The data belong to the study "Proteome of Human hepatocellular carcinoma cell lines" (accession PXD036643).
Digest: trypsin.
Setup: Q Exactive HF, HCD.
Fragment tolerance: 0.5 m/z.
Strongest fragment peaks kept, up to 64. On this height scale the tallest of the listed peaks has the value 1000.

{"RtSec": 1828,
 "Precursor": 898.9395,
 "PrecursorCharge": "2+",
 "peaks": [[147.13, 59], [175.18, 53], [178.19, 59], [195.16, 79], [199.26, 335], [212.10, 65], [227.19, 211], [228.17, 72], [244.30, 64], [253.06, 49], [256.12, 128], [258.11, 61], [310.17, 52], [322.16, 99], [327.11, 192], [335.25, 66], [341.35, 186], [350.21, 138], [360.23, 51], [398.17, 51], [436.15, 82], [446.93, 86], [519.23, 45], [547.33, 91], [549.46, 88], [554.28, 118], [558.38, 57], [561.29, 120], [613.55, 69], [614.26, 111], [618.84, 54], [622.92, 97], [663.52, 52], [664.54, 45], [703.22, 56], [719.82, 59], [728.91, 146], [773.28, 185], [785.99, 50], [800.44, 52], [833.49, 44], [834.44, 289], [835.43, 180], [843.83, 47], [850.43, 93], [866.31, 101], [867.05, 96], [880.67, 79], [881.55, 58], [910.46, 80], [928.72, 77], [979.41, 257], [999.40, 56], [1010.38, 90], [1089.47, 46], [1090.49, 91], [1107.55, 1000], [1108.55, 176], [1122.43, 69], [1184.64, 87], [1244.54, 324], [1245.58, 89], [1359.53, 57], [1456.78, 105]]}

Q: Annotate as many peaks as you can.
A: 147.13: y1, 199.26: a2, 227.19: b2, 335.25: y3, 341.35: b3, 547.33: y5, 554.28: y9^2+, 622.92: y10^2+, 719.82: y12-H2O^2+, 728.91: y12^2+, 785.99: y13^2+, 850.43: y7, 1010.38: y8, 1089.47: y9-H2O, 1090.49: y9-NH3, 1107.55: y9, 1108.55: y9 isotope, 1244.54: y10, 1245.58: y10 isotope, 1359.53: y11, 1456.78: y12

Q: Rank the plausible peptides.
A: ILNPDHPC(+57.02)FRPDSTK, 99%

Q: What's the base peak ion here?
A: m/z 1107.55, ion y9, the last 9 residues (PCFRPDSTK), charge 1+.

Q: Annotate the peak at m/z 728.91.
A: Ion: y12^2+. m/z: 728.91. Corresponds to the last 12 residues (PDHPCFRPDSTK), charge 2+.

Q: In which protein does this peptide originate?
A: Mediator of RNA polymerase II transcription subunit 24 (MED24, O75448), residues 539 to 553.